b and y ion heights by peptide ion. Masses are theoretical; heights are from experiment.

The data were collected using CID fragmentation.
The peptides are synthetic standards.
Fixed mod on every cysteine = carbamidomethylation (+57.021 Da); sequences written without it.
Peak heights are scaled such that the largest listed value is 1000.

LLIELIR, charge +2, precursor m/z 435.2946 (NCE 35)
<peaks>
(175.119,21) y1
(227.175,396) b2
(265.668,1) y4++
(288.203,58) y2
(322.211,140) y5++
(340.259,68) b3
(378.753,18) y6++
(401.287,78) y3
(469.302,40) b4
(530.330,270) y4
(582.386,34) b5
(643.414,1000) y5
(695.470,21) b6
(756.498,37) y6
</peaks>

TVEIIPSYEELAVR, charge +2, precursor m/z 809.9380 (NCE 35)
<peaks>
(274.187,4) y2
(330.166,57) b3
(345.224,6) y3
(440.232,3) y7++
(443.250,169) b4
(458.309,5) y4
(532.275,26) y9++
(556.334,208) b5
(587.351,6) y5
(588.817,17) y10++
(645.359,2) y11++
(653.387,9) b6
(709.880,83) y12++
(716.394,16) y6
(740.419,3) b7
(759.414,1) y13++
(879.457,9) y7
(903.482,9) b8
(966.489,22) y8
(1032.525,3) b9
(1063.542,1000) y9
(1161.567,3) b10
(1176.626,118) y10
(1274.651,8) b11
(1289.710,32) y11
(1345.689,5) b12
(1418.753,17) y12
(1444.757,9) b13
</peaks>

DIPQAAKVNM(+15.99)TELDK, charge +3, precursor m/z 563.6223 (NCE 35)
<peaks>
(229.118,88) b2
(252.637,2) y4++
(262.140,3) y2
(303.161,1) y5++
(326.171,4) b3
(362.703,3) b7++
(375.224,3) y3
(376.678,2) y6++
(412.237,4) b8++
(433.700,10) y7++
(454.230,6) b4
(469.259,4) b9++
(504.266,4) y4
(525.267,28) b5
(542.776,36) b10++
(547.282,33) y9++
(582.800,76) y10++
(593.300,4) b11++
(596.304,12) b6
(605.314,10) y5
(618.319,76) y11++
(657.822,19) b12++
(682.348,54) y12++
(714.364,10) b13++
(724.399,7) b7
(730.874,1000) y13++
(752.349,7) y6
(771.877,15) b14++
(787.416,7) y14++
(823.467,4) b8
(866.392,18) y7
(937.510,1) b9
(965.461,1) y8
(1084.546,1) b10
(1093.556,1) y9
</peaks>

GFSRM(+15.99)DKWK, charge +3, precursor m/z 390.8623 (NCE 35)
<peaks>
(147.113,26) y1
(167.100,2) y2++
(205.097,126) b2
(224.619,8) b4++
(288.661,10) y4++
(292.129,7) b3
(298.136,18) b5++
(333.192,46) y2
(355.650,12) b6++
(419.697,34) b7++
(440.229,28) y6++
(448.230,19) b4
(461.287,37) y3
(483.745,1000) y7++
(512.737,127) b8++
(557.279,30) y8++
(576.314,14) y4
(595.266,3) b5
(710.293,26) b6
(723.349,5) y5
(838.388,25) b7
(879.451,1) y6
</peaks>

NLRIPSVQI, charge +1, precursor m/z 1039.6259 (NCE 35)
<peaks>
(359.229,46) y3
(384.235,898) b3
(446.261,21) y4
(497.319,491) b4
(543.314,1000) y5
(594.372,26) b5
(656.398,249) y6
(681.404,146) b6
(780.473,356) b7
(812.499,286) y7
(908.531,878) b8
(925.583,439) y8
</peaks>

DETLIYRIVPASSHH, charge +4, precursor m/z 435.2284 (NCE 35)
<peaks>
(147.071,1) y2++
(156.077,58) y1
(156.405,58) y4+++
(190.587,3) y3++
(212.435,4) y6+++
(234.104,31) y4++
(245.077,176) b2
(245.458,176) y7+++
(269.622,6) y5++
(283.152,8) y8+++
(293.136,10) y2
(318.148,192) y6++
(335.186,22) y9+++
(346.124,45) b3
(367.683,22) y7++
(380.168,52) y3
(389.540,120) y10+++
(424.225,25) y8++
(446.232,15) b7++
(459.209,18) b4
(464.930,183) y12+++
(467.200,110) y4
(498.612,1000) y13+++
(502.774,37) b8++
(538.237,31) y5
(541.626,14) y14+++
(552.308,87) b9++
(572.293,13) b5
(583.807,54) y10++
(600.835,17) b10++
(635.290,225) y6
(636.353,71) b11++
(640.349,199) y11++
(723.385,4) b13++
(734.358,2) y7
(735.356,4) b6
(747.415,8) y13++
(891.457,2) b7
(1004.541,7) b8
(1103.609,1) b9
</peaks>

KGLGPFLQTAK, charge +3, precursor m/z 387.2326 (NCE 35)
<peaks>
(147.113,46) y1
(160.102,6) y3++
(178.618,3) b4++
(186.124,13) b2
(218.150,76) y2
(224.132,82) y4++
(227.145,106) b5++
(280.674,665) y5++
(299.208,36) b3
(300.679,259) b6++
(319.198,324) y3
(354.208,42) y6++
(356.229,257) b4
(357.221,748) b7++
(402.734,74) y7++
(421.250,305) b8++
(431.245,63) y8++
(447.256,1000) y4
(453.282,304) b5
(471.774,100) b9++
(487.787,210) y9++
(507.293,122) b10++
(516.298,68) y10++
(560.340,663) y5
(600.350,813) b6
(707.409,88) y6
(713.434,80) b7
(804.461,1) y7
(841.493,3) b8
</peaks>

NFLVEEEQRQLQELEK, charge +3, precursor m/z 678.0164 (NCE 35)
<peaks>
(262.119,66) b2
(276.155,1) y2
(375.203,129) b3
(380.216,1) y6++
(389.239,2) y3
(444.245,1) y7++
(474.271,39) b4
(518.282,6) y4
(522.296,13) y8++
(573.283,18) b9++
(586.325,16) y9++
(603.314,7) b5
(637.312,33) b10++
(646.341,31) y5
(650.846,21) y10++
(693.854,9) b11++
(715.368,51) y11++
(732.356,2) b6
(757.884,8) b12++
(759.425,9) y6
(779.889,313) y12++
(822.405,10) b13++
(829.423,570) y13++
(861.399,4) b7
(878.947,13) b14++
(885.965,1000) y14++
(887.483,20) y7
(943.468,26) b15++
(959.499,6) y15++
(989.457,1) b8
(1145.559,1) b9
(1273.617,1) b10
</peaks>

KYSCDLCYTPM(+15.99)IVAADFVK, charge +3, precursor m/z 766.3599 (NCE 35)
<peaks>
(246.181,9) y2
(290.160,13) y5++
(292.166,12) b2
(327.631,4) b5++
(375.213,9) y7++
(379.198,10) b3
(384.173,9) b6++
(393.250,73) y3
(431.755,11) y8++
(464.189,11) b7++
(505.273,15) y9++
(508.277,77) y4
(539.228,26) b4
(553.799,1000) y10++
(579.314,149) y5
(596.244,212) b9++
(604.323,163) y11++
(644.770,31) b10++
(650.351,326) y6
(654.255,58) b5
(685.855,50) y12++
(718.288,52) b11++
(749.419,421) y7
(765.870,14) y13++
(767.339,1) b6
(774.830,9) b12++
(824.364,103) b13++
(859.883,14) b14++
(862.503,231) y8
(895.402,61) b15++
(927.370,115) b7
(952.915,32) b16++
(959.941,6) y16++
(1003.457,36) y17++
(1009.539,134) y9
(1026.449,29) b17++
(1075.983,179) b18++
(1084.989,4) y18++
(1090.433,101) b8
(1106.591,382) y10
(1191.481,445) b9
(1207.639,43) y11
(1370.702,9) y12
(1435.569,6) b11
(1530.733,1) y13
(1758.844,2) y15
</peaks>